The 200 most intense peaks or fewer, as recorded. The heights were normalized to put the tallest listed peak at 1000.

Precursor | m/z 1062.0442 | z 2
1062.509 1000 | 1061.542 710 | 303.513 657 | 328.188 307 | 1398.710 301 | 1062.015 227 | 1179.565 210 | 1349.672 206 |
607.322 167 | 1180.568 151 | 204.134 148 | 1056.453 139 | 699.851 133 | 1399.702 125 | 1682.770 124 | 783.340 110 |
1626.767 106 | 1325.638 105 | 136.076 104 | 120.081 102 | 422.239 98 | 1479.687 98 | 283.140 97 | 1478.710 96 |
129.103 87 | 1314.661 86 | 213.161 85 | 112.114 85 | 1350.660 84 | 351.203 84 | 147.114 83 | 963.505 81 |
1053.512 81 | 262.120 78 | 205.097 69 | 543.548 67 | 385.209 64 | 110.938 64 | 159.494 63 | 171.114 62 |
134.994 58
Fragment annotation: y1 +K at 147.114, y2 +G at 204.134, y3 +F at 351.203, y4 +A at 422.239, y6 +NA at 607.322, y9 +EQV at 963.505, y11 +SE at 1179.565, y13 +GL at 1349.672, y14 +E at 1478.710, b2 +LV at 213.161, b3 +D at 328.188, y1-H2O at 129.103, p-NH3^2+ at 1053.512, LG internal at 171.114, GF internal at 205.097, VDLG internal at 385.209, Imm-F at 120.081, y11 13C at 1180.568
Sequence: LVDLGFEGLSEEQVNAAFGK
Confidence: 99%
Molecular formula: C95H147N23O32; Calculated mass: 2122.0582 Da; Explained intensity: 32%; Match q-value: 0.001; Measured neutral mass: 2122.074 Da; Residues the ladder does not order: L1-V2, L4-F6, G8-L9, S10-E11, E12-V14, N15-A16

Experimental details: Sample species: Cohnella sp. Conditions of this sample: strain: 56 VKM B-36720; genome: JAZDQE000000000; material: culture supernatant (secretome); extract: in-gel tryptic digest. The protease used was trypsin. MS instrument: Q Exactive HF | fragmentation: HCD.